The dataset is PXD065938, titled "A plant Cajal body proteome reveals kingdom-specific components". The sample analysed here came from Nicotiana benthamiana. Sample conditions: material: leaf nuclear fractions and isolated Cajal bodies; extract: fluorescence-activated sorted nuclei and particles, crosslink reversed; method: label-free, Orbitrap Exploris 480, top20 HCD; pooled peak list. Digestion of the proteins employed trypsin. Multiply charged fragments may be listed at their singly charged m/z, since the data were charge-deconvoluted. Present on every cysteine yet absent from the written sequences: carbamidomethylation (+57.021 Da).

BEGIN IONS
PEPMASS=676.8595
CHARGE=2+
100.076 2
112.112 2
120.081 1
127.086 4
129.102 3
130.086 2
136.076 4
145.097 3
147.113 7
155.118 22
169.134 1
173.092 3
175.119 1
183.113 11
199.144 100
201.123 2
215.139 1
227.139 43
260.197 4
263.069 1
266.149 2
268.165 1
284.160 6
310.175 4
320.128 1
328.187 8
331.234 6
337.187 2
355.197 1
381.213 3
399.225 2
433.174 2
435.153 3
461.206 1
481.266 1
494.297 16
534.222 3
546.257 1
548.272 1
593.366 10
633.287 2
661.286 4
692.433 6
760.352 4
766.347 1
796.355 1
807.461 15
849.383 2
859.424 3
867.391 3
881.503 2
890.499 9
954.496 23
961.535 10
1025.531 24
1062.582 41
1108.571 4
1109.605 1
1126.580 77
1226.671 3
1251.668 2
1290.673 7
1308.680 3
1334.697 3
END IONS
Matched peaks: 199.144 is a2 | 1126.580 is y10 | 227.139 is b2 | 1062.582 is y10-CH4SO | 1025.531 is y9 | 954.496 is y8 | 494.297 is y4 | 807.461 is y7 | 183.113 is internal VT-H2O | 961.535 is y9-CH4SO | 593.366 is y5 | 890.499 is y8-CH4SO | 328.187 is b3 | 147.113 is y1 | 692.433 is y6 | 331.234 is y3 | 260.197 is y2 | 310.175 is b3-H2O | 661.286 is b6 | 760.352 is b7 | 1108.571 is y10-H2O | 136.076 is immonium Y | 145.097 is internal TA-CO | 173.092 is internal TA | 435.153 is internal TAM[+15.9949]D | 381.213 is b4-H2O | 129.102 is y1-H2O | 859.424 is b8 | 130.086 is y1-NH3 | 633.287 is a6 | 399.225 is b4 | 201.123 is internal VT | 100.076 is a1 | 433.174 is internal AM[+15.9949]DV | 320.128 is internal TAM[+15.9949] | 546.257 is b5 | 263.069 is internal M[+15.9949]D | 461.206 is internal M[+15.9949]DVV
Leading candidate: [+26.0157]-TVTAM[+15.9949]DVVYALK (30%); else another sequence or form (70%)
Neutral mass: 1351.704 Da